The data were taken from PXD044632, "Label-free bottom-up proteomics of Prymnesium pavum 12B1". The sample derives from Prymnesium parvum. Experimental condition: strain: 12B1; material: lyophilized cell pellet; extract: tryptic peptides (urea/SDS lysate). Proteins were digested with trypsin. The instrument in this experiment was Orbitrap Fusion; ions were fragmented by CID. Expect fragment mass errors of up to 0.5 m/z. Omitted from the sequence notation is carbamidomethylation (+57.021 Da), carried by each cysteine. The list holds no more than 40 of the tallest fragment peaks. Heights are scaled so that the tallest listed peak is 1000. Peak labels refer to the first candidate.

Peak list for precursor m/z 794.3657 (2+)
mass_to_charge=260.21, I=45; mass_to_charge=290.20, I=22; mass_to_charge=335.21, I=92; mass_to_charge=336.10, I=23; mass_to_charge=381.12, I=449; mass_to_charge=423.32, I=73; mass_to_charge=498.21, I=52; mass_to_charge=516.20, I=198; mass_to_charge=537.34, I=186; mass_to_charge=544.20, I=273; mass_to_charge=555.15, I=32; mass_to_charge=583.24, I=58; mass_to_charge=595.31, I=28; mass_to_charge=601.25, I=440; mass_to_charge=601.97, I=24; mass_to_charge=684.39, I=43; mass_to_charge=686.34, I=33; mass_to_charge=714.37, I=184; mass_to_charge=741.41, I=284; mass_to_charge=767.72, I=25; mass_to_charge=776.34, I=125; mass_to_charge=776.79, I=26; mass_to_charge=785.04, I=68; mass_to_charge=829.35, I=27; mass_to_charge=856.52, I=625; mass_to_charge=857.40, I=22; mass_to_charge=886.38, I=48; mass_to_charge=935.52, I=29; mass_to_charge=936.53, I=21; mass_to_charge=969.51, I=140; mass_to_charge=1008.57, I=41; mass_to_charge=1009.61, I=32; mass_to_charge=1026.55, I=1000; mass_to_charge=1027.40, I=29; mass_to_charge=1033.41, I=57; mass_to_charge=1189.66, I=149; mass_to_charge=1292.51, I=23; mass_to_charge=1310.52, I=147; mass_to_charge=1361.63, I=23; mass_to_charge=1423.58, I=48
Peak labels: 260.21: y2+ +LK | 423.32: y3+ +Y | 537.34: y4+ +N | 684.39: y5+ +F | 741.41: y6+ +G | 856.52: y7+ +D | 969.51: y8+ +L | 1026.55: y9+ +G | 1189.66: y10+ +Y | 595.31: y10++ | 1361.63: y12+ +GD | 1008.57: y9-H2O+ | 381.12: b4-H2O+ | 544.20: b5-H2O+ | 601.25: b6-H2O+ | 714.37: b7-H2O+ | 829.35: b8-H2O+ | 886.38: b9-H2O+ | 1033.41: b10-H2O+ | 1310.52: b12-H2O+ | 1423.58: b13-H2O+ | 857.40: y7+ isotope | 1027.40: y9+ isotope
Rank 1: EPGDYGLDGFNYLK
Conf.: confident, 99%
Modified residues: none
Theoretical neutral mass: 1586.7253 Da
Mass error: -5.3 ppm
Cleavages seen: 10 of 13
Species: Prymnesium parvum
Stretches of unproven order: E1-P2, G3-D4, L13-K14